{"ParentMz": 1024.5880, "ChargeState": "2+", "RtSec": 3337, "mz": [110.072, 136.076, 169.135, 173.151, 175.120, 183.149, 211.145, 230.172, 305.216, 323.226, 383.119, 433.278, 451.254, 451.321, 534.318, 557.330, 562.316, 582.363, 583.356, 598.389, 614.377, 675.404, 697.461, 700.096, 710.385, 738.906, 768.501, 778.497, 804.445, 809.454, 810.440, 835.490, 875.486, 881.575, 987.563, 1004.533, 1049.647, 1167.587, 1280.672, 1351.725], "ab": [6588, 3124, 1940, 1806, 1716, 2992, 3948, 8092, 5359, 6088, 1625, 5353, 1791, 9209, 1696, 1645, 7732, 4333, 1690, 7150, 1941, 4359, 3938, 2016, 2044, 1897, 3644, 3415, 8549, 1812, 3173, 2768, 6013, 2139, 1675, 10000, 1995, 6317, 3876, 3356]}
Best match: (tmtpro)-QELEAEYLAVFK(tmtpro) (confident)
Mods: a TMTpro tag on the N-terminus and a TMTpro tag on K12
Chemical formula: C83[13C]14H152N16[15N]4O27
Calculated monoisotopic mass: 2047.1487 Da
Error: +6.2 ppm
Share of listed intensity explained: 58%
Organism: Mus musculus
Observed mass: 2047.161 Da
Peak assignments: 1004.533 b6 | 451.321 y1 | 804.445 b4 | 562.316 b2 | 598.389 y2 | 1167.587 b7 | 875.486 b5 | 305.216 whole tag | 433.278 b1 | 675.404 b3 | 697.461 y3 | 1280.672 b8 | 768.501 y4 | 1351.725 b9 | 136.076 imm Y | 881.575 y5 | 534.318 a2

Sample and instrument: Sample from Mus musculus. The sample: material: medial prefrontal cortex. For digestion, trypsin was used. The spectra were recorded on Orbitrap Fusion Lumos.